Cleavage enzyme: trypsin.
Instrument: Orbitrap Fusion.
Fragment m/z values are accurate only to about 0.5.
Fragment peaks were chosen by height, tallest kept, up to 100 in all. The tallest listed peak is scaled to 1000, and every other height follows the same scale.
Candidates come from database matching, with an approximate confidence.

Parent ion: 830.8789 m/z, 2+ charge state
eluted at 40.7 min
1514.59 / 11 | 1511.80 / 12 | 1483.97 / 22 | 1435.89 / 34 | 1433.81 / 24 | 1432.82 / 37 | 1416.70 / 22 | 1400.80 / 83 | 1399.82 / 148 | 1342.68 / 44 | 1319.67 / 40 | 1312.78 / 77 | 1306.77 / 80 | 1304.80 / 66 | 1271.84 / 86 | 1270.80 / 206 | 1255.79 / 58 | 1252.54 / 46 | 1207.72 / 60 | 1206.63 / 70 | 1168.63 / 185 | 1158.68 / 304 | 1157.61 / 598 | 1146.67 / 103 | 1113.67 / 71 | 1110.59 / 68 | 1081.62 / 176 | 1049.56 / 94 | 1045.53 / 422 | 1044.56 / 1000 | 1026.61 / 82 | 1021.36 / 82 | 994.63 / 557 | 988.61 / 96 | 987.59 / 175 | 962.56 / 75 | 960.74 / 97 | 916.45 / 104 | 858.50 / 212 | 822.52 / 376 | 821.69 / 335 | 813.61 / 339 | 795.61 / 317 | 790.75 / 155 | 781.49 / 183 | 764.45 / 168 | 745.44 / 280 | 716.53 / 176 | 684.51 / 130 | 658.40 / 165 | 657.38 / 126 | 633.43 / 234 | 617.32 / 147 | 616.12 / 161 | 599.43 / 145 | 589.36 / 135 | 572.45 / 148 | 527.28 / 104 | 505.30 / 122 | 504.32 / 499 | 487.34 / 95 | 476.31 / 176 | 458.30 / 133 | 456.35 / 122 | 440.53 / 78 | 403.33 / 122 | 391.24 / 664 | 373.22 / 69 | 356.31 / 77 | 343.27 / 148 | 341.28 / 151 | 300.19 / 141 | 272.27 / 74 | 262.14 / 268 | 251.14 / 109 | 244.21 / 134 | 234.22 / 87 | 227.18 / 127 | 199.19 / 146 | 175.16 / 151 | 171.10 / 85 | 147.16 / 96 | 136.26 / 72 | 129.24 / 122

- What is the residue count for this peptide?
  15 residues long.

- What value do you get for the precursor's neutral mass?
  A neutral mass of 1659.743 Da follows from (m/z − 1.00728) × 2.

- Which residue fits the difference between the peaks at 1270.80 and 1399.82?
  Here the gap is 129.02, a match for glutamate (E) with its residue mass of 129.04.

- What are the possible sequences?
  TC[Carbamidomethyl]EILGELSSDDGHK 0.99

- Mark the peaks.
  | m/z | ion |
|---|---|
| 129.24 | y1-H2O |
| 147.16 | y1 |
| 234.22 | a2 |
| 244.21 | b2-H2O |
| 262.14 | b2 |
| 341.28 | y3 |
| 373.22 | b3-H2O |
| 391.24 | b3 |
| 456.35 | y4 |
| 476.31 | a4 |
| 504.32 | b4 |
| 505.30 | b4 13C |
| 589.36 | a5 |
| 599.43 | b5-H2O |
| 658.40 | y6 |
| 745.44 | y7 |
| 821.69 | parent-H2O 2+ |
| 858.50 | y8 |
| 916.45 | b8 |
| 987.59 | y9 |
| 988.61 | y9 13C |
| 1044.56 | y10 |
| 1045.53 | y10 13C |
| 1157.61 | y11 |
| 1158.68 | y11 13C |
| 1270.80 | y12 |
| 1271.84 | y12 13C |
| 1399.82 | y13 |
| 1400.80 | y13 13C |

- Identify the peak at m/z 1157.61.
  At m/z 1157.61: y11, corresponding to the last 11 residues (LGELSSDDGHK), charge 1+.